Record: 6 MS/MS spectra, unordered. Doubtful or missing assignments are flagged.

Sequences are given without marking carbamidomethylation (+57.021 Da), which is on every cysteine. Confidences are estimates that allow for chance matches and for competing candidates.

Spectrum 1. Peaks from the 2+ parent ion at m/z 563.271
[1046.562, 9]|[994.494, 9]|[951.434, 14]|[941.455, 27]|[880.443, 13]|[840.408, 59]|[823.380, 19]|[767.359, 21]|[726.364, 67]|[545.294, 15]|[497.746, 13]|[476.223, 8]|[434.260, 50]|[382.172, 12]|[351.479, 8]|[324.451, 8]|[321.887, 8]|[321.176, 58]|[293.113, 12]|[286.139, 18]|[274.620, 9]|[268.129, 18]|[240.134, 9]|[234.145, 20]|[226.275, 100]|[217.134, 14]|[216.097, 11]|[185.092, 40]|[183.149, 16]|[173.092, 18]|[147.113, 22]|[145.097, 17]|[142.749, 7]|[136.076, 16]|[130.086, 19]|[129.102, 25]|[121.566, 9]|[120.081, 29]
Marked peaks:
m/z 147.113: y1+ +K
m/z 234.145: y2+ +S
m/z 321.176: y3+ +S
m/z 434.260: y4+ +L
m/z 726.364: y6+ +YE
m/z 840.408: y7+ +N
m/z 941.455: y8+ +T
m/z 185.092: b2+ +[Acetyl]-AA
m/z 286.139: b3+ +T
m/z 129.102: y1-H2O+
m/z 130.086: y1-NH3+
m/z 545.294: y5-H2O+
m/z 823.380: y7-NH3+
m/z 497.746: y9-H2O++
m/z 268.129: b3-H2O+
m/z 382.172: b4-H2O+
m/z 145.097: int AT-CO
m/z 173.092: int AT
m/z 216.097: int TN
m/z 293.113: int YE
m/z 136.076: Imm-Y
Proposed sequence: [Acetyl]-AATNYELSSK
Probability: 0.90
Mods: acetylation on the N-terminus; Backbone bonds with an ion: 7 of 9; Organism: Chlamydomonas reinhardtii

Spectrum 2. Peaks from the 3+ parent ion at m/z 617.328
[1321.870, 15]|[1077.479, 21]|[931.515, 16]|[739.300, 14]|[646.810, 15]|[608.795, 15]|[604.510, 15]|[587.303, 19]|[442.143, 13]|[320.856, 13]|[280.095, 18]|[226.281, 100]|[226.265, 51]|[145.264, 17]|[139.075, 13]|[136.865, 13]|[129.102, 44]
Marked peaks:
m/z 587.303: y5+
m/z 1077.479: y9+
m/z 129.102: y1-H2O+
Proposed sequence: KALVFTIDCSKPVEDK
Probability: 0.60

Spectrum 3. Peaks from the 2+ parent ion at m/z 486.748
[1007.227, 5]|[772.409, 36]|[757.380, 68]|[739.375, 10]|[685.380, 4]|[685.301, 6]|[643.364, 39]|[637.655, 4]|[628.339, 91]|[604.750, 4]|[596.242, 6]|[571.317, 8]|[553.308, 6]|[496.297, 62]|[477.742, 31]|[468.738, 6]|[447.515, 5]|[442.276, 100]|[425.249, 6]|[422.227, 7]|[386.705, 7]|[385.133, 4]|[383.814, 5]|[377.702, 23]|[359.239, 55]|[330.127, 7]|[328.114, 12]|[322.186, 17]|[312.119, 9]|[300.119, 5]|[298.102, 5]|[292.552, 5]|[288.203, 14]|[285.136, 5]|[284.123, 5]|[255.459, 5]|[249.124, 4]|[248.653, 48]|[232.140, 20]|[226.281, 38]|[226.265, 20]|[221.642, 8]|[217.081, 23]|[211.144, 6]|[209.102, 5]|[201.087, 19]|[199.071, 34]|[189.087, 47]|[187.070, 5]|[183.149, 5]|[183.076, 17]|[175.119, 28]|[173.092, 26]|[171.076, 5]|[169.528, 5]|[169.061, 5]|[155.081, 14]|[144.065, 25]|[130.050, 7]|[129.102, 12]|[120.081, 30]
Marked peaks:
m/z 175.119: y1+ +R
m/z 288.203: y2+ +L
m/z 359.239: y3+ +A
m/z 496.297: y4+ +H
m/z 248.653: y4++
m/z 643.364: y5+ +F
m/z 322.186: y5++
m/z 772.409: y6+ +E
m/z 386.705: y6++
m/z 422.227: y7++ +A
m/z 201.087: b2+ +EA
m/z 330.127: b3+ +E
m/z 377.702: y6-H2O++
m/z 183.076: b2-H2O+
m/z 312.119: b3-H2O+
m/z 596.242: b5-H2O+
m/z 173.092: a2+
m/z 477.742: p-H2O++
m/z 209.102: int HA
m/z 285.136: int FH
m/z 120.081: Imm-F
Proposed sequence: EAEFHALR
Probability: 0.99
Mods: none; Backbone bonds with an ion: 7 of 7; Organism: Chlamydomonas reinhardtii

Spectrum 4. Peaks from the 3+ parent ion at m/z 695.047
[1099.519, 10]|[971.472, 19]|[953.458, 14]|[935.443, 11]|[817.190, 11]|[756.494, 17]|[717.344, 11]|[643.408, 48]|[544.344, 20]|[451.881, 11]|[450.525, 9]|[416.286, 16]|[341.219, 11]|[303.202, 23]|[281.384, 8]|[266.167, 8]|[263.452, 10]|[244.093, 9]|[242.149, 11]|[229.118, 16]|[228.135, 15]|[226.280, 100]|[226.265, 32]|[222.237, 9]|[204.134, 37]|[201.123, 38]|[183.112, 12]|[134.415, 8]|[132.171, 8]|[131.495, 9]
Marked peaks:
m/z 204.134: y2+ +GK
m/z 303.202: y3+ +V
m/z 416.286: y4+ +L
m/z 544.344: y5+ +Q
m/z 643.408: y6+ +V
m/z 756.494: y7+ +I
m/z 229.118: b2+ +EV
m/z 971.472: b8+
m/z 953.458: b8-H2O+
m/z 201.123: a2+
m/z 228.135: int LN
m/z 242.149: int LQ
m/z 244.093: int NE
m/z 341.219: int VLQ
Proposed sequence: EVLQKEDELNEIVQLVGK
Probability: 0.90
Mods: none; Backbone bonds with an ion: 8 of 17; Organism: Chlamydomonas reinhardtii

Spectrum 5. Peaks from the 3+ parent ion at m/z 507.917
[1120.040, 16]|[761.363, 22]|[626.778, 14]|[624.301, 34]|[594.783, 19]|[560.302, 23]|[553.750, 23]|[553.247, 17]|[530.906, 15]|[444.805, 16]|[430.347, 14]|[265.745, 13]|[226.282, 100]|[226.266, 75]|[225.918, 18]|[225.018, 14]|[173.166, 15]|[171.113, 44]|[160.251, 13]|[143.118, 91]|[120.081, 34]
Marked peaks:
m/z 624.301: y6+
m/z 761.363: y7+ +H
m/z 553.247: y11++
m/z 626.778: y12++ +F
m/z 171.113: b2+ +AV
m/z 560.302: y6-CH4SO+
m/z 594.783: y12-CH4SO++
m/z 143.118: a2+
m/z 120.081: Imm-F
Proposed sequence: AVVFGDATHSAAM[Oxidation]TK
Probability: 0.90
Mods: oxidation on M13; Backbone bonds with an ion: 5 of 14; Organism: Chlamydomonas reinhardtii

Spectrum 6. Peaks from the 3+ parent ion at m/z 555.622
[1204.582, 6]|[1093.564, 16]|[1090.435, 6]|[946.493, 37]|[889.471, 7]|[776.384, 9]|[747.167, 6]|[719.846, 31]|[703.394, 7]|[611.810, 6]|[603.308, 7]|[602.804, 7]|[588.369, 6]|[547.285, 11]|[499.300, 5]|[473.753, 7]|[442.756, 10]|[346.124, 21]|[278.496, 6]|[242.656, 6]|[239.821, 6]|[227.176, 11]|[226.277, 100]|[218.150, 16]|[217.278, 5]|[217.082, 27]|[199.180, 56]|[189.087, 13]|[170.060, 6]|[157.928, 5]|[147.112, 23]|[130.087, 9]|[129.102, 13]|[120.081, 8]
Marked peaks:
m/z 147.112: y1+ +K
m/z 218.150: y2+ +A
m/z 588.369: y5+ +KEI
m/z 703.394: y6+ +D
m/z 889.471: y7+ +W
m/z 946.493: y8+ +G
m/z 473.753: y8++
m/z 1093.564: y9+ +F
m/z 547.285: y9++
m/z 611.810: y10++ +E
m/z 719.846: y12++ +SE
m/z 227.176: b2+ +IL
m/z 776.384: b7+
m/z 129.102: y1-H2O+
m/z 130.087: y1-NH3+
m/z 602.804: y10-H2O++
m/z 199.180: a2+
m/z 189.087: int SE-CO
m/z 217.082: int SE
m/z 346.124: int SEE
m/z 120.081: Imm-F
m/z 603.308: y10-H2O++ isotope
Proposed sequence: ILSEEFGWDKEIAK
Probability: 0.99
Mods: none; Backbone bonds with an ion: 9 of 13; Organism: Chlamydomonas reinhardtii

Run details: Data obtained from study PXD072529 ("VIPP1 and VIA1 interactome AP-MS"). The study's record names Synechocystis sp. PCC 6803 and Chlamydomonas reinhardtii. The sample: extract: co-immunoprecipitation eluate, in-gel trypsin digest. Enzyme: trypsin. The experiment used HCD for fragmentation.